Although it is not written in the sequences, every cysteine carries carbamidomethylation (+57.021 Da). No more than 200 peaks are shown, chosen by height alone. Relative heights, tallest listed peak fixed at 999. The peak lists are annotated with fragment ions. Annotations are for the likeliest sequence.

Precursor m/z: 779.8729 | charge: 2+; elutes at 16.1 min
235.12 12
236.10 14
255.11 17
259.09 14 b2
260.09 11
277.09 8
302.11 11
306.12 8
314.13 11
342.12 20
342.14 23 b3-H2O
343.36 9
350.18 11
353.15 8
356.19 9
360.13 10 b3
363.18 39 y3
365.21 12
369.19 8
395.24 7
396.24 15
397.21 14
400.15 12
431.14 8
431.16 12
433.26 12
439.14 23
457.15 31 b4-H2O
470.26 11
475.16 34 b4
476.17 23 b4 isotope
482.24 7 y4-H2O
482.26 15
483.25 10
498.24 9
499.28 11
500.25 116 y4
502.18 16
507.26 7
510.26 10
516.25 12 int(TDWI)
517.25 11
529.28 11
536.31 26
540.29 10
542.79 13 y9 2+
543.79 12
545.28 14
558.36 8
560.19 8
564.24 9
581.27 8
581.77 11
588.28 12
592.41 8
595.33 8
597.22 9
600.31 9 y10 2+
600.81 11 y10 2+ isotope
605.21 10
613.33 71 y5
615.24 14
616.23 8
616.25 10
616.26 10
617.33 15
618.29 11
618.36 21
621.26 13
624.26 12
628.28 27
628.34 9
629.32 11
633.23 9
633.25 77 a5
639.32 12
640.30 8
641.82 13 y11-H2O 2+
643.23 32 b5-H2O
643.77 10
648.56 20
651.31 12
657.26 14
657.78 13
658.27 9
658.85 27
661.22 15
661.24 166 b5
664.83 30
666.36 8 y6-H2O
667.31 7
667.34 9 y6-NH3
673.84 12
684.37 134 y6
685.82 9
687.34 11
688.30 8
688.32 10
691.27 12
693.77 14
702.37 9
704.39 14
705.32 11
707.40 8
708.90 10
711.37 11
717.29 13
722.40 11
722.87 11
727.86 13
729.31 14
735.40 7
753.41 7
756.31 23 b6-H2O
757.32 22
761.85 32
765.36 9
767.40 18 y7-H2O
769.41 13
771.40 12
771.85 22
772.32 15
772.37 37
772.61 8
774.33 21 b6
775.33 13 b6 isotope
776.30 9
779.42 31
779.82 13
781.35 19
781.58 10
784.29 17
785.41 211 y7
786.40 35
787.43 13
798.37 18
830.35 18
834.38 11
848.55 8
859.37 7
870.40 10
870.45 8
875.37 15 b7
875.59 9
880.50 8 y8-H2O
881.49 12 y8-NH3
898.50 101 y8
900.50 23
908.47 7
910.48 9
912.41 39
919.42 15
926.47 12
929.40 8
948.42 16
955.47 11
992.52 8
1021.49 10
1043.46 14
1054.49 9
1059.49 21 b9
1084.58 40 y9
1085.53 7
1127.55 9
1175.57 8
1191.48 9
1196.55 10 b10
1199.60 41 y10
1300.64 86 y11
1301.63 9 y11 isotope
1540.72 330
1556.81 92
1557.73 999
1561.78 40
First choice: EETDWITAIHSEK
Probability correct: 99%
Mods: none | Molecular formula: C68H103N17O25 | Cleavages seen: 9 of 12 | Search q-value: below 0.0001 | Protein match: Uncharacterized protein (Amuc_0940, B2UQN7) | Taxon: Akkermansia muciniphila | Observed mass: 1557.731 Da | Residues whose order the peaks leave open: S11-K13

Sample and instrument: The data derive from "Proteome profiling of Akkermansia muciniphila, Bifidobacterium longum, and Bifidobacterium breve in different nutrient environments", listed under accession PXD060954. The biological material was derived from Akkermansia muciniphila ATCC BAA-835. enzyme=trypsin. Instrument: timsTOF Pro.